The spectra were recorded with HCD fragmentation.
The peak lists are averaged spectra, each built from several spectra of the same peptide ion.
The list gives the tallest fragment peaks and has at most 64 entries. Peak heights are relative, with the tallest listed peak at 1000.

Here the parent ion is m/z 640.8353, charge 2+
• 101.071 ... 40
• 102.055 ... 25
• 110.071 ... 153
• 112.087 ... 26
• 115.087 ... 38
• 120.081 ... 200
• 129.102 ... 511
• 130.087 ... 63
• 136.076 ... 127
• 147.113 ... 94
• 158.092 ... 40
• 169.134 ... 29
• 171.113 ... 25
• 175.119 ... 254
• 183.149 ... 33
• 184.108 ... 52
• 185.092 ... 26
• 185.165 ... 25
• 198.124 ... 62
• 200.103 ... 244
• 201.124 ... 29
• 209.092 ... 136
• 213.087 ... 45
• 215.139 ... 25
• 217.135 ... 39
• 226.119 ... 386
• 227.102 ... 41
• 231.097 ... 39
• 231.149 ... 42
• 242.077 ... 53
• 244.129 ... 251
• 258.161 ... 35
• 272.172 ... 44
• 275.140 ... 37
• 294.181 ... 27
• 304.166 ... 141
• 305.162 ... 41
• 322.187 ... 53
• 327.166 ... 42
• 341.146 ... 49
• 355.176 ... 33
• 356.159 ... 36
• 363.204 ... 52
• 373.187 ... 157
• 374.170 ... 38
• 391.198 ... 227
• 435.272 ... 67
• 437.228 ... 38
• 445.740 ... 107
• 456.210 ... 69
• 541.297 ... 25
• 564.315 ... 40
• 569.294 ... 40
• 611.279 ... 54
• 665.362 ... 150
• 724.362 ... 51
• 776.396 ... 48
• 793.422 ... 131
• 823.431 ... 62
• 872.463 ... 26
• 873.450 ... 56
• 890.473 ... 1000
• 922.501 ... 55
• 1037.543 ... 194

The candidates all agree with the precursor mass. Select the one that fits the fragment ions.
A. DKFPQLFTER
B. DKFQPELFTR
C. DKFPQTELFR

Final answer: C, DKFPQTELFR.

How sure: high, 99%
Annotation: 175.119 is y1, 322.187 is y2, 435.272 is y3, 564.315 is y4, 665.362 is y5, 793.422 is y6, 890.473 is y7, 445.740 is y7^2, 1037.543 is y8, 244.129 is b2, 391.198 is b3, 158.092 is y1-NH3, 305.162 is y2-NH3, 776.396 is y6-NH3, 872.463 is y7-H2O, 873.450 is y7-NH3, 437.228 is y7-NH3^2, 226.119 is b2-H2O, 227.102 is b2-NH3, 373.187 is b3-H2O, 374.170 is b3-NH3, 363.204 is a3, 213.087 is internal-TE-H2O, 231.097 is internal-TE, 327.166 is internal-PQT, 456.210 is internal-PQTE, 569.294 is internal-PQTEL, 101.071 is imm(Q), 102.055 is imm(E), 112.087 is imm(R-NH3), 120.081 is imm(F)